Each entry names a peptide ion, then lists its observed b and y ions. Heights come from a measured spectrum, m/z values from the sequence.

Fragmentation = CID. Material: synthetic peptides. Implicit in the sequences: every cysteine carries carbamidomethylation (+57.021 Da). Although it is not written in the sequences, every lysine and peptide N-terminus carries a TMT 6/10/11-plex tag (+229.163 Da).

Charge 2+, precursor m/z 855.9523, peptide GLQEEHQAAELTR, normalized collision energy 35
276.167 | 2 <y2>,
287.192 | 12 <b1>,
389.251 | 24 <y3>,
400.276 | 28 <b2>,
462.243 | 11 <b6^2+>,
518.293 | 16 <y4>,
526.272 | 28 <b7^2+>,
527.767 | 9 <y9^2+>,
528.334 | 35 <b3>,
561.791 | 18 <b8^2+>,
589.330 | 26 <y5>,
592.289 | 1 <y10^2+>,
597.309 | 34 <b9^2+>,
656.318 | 5 <y11^2+>,
657.377 | 54 <b4>,
660.367 | 35 <y6>,
661.831 | 57 <b10^2+>,
712.860 | 5 <y12^2+>,
718.373 | 29 <b11^2+>,
768.896 | 17 <b12^2+>,
786.419 | 96 <b5>,
788.426 | 33 <y7>,
923.478 | 37 <b6>,
925.485 | 100 <y8>,
1051.537 | 35 <b7>,
1054.528 | 50 <y9>,
1122.574 | 27 <b8>,
1183.570 | 35 <y10>,
1193.611 | 22 <b9>,
1311.629 | 23 <y11>,
1322.654 | 41 <b10>,
1424.713 | 11 <y12>,
1435.738 | 9 <b11>,
1536.786 | 20 <b12>

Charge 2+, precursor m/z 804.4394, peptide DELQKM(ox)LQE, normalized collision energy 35
276.119 | 3 <y2>,
345.197 | 27 <b1>,
447.252 | 3 <y5^2+>,
474.240 | 23 <b2>,
536.238 | 26 <y4>,
536.824 | 17 <b5^2+>,
587.324 | 14 <b3>,
610.341 | 21 <b6^2+>,
632.344 | 16 <y8^2+>,
666.883 | 47 <b7^2+>,
715.382 | 25 <b4>,
730.913 | 100 <b8^2+>,
893.496 | 12 <y5>,
1021.555 | 10 <y6>,
1072.640 | 12 <b5>,
1134.639 | 13 <y7>,
1219.676 | 3 <b6>,
1263.682 | 16 <y8>,
1332.760 | 5 <b7>

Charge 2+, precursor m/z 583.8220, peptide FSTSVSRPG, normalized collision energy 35
173.092 | 4 <y2>,
301.666 | 1 <y6^2+>,
329.193 | 1 <y3>,
377.239 | 9 <b1>,
416.225 | 3 <y4>,
464.271 | 8 <b2>,
497.780 | 100 <b7^2+>,
515.294 | 4 <y5>,
546.306 | 9 <b8^2+>,
565.318 | 13 <b3>,
602.326 | 6 <y6>,
652.350 | 12 <b4>,
703.373 | 7 <y7>,
751.419 | 24 <b5>,
790.405 | 20 <y8>,
838.451 | 12 <b6>,
994.552 | 3 <b7>

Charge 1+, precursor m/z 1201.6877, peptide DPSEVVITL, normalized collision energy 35
345.197 | 5 <b1>,
529.282 | 3 <b3>,
658.325 | 27 <b4>,
757.393 | 46 <b5>,
856.461 | 89 <b6>,
857.498 | 10 <y8>,
969.545 | 100 <b7>,
1070.593 | 40 <b8>